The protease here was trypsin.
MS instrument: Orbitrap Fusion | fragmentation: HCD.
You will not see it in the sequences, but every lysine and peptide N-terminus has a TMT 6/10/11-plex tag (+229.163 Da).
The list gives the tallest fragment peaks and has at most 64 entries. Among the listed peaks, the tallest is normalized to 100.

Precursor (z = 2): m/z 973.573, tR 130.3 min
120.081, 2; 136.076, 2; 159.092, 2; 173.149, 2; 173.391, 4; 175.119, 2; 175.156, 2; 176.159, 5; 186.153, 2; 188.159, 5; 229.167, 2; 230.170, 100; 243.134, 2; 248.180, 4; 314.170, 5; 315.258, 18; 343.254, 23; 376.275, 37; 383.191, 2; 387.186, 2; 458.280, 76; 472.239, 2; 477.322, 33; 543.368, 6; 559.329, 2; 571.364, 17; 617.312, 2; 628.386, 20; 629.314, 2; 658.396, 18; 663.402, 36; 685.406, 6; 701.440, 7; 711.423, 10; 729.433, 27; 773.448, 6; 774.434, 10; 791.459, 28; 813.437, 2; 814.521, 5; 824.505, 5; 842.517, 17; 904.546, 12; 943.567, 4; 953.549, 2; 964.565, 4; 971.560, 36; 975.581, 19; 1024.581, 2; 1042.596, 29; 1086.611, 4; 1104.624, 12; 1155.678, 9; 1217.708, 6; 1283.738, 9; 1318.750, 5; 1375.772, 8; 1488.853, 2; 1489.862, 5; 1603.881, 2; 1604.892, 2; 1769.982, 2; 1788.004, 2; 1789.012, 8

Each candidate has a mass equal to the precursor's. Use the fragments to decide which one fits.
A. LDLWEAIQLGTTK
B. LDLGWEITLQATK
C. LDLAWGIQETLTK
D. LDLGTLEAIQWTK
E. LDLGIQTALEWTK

D: LDLGTLEAIQWTK. Count of matched b and y ions: 8 for A, 10 for B, 8 for C, 22 for D and 12 for E.

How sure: near certain
Explained peaks: y1 at 376.275 | y2 at 477.322 | y3 at 663.402 | y4 at 791.459 | y5 at 904.546 | y6 at 975.581 | y7 at 1104.624 | y8 at 1217.708 | y9 at 1318.750 | y10 at 1375.772 | y11 at 1488.853 | y12 at 1603.881 | b1 at 343.254 | b2 at 458.280 | b3 at 571.364 | b4 at 628.386 | b5 at 729.433 | b6 at 842.517 | b7 at 971.560 | b8 at 1042.596 | b9 at 1155.678 | b10 at 1283.738 | y4-H2O at 773.448 | y4-NH3 at 774.434 | y7-H2O at 1086.611 | b5-H2O at 711.423 | b6-H2O at 824.505 | b7-H2O at 953.549 | b8-H2O at 1024.581 | a1 at 315.258 | a3 at 543.368 | a5 at 701.440 | a6 at 814.521 | a7 at 943.567 | prec-H2O 2+ at 964.565 | internal LE at 243.134 | internal LEA at 314.170 | internal DLGT at 387.186 | W immonium at 159.092 | intact tag at 230.170 | y12 isotope at 1604.892